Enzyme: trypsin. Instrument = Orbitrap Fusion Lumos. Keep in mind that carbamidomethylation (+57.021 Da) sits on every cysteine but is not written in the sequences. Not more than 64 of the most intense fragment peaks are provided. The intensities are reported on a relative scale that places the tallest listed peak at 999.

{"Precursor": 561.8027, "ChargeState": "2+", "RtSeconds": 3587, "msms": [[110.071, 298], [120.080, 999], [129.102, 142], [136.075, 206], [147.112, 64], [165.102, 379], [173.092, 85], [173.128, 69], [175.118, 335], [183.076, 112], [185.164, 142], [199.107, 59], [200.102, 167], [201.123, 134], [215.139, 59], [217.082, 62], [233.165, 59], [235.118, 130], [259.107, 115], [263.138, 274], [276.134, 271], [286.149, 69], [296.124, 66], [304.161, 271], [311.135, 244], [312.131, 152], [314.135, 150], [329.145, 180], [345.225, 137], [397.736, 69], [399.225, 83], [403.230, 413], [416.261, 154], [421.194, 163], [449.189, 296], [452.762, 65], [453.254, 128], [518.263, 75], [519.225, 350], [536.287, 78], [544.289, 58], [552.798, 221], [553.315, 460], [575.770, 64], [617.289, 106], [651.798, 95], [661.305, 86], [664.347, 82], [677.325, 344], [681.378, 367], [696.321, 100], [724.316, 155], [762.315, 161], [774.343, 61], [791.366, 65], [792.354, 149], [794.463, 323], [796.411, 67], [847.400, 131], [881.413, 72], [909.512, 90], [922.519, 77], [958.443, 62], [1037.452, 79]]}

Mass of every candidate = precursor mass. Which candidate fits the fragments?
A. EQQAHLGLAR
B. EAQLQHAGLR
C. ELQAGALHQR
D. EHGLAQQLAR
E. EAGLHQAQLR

B

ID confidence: 99%
Annotation: [(110.07, "Imm-H"), (173.09, "a2"), (175.12, "y1"), (183.08, "b2-H2O"), (311.14, "b3-H2O"), (329.15, "b3"), (345.23, "y3"), (397.74, "y7²⁺"), (416.26, "y4"), (453.25, "y8-NH3²⁺"), (536.29, "y5-NH3"), (552.80, "parent-H2O²⁺"), (553.32, "y5"), (664.35, "y6-NH3"), (681.38, "y6"), (794.46, "y7"), (922.52, "y8")]